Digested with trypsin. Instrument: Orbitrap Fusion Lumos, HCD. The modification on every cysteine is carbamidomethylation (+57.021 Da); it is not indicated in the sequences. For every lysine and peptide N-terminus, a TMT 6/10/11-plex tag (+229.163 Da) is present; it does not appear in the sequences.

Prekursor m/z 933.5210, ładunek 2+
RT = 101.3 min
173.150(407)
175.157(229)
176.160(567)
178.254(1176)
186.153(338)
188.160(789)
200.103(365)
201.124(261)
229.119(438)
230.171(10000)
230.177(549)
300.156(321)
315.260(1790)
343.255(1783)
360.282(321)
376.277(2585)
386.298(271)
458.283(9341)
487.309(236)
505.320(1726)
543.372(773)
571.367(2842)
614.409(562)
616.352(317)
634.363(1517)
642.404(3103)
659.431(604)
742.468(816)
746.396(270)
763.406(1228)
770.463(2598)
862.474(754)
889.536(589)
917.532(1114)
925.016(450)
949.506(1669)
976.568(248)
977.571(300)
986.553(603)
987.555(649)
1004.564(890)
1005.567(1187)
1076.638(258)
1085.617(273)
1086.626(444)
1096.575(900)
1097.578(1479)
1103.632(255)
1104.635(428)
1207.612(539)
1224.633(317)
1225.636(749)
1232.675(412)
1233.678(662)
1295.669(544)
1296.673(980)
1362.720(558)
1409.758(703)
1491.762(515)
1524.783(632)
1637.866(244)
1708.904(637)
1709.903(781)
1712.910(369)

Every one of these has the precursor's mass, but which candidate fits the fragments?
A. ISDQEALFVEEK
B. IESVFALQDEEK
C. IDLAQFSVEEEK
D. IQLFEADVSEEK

IDLAQFSVEEEK, labeled C.

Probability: 0.99
Assignments:
376.277: y1
505.320: y2
634.363: y3
763.406: y4
862.474: y5
949.506: y6
1096.575: y7
1224.633: y8
1295.669: y9
343.255: b1
458.283: b2
571.367: b3
642.404: b4
770.463: b5
917.532: b6
1004.564: b7
1103.632: b8
1232.675: b9
487.309: y2-H2O
616.352: y3-H2O
1207.612: y8-NH3
986.553: b7-H2O
1085.617: b8-H2O
315.260: a1
543.372: a3
614.409: a4
742.468: a5
889.536: a6
976.568: a7
200.103: int AQ
201.124: int DL-CO
229.119: int DL
300.156: int DLA
230.171: tag ion
977.571: a7 iso1
987.555: b7-H2O iso1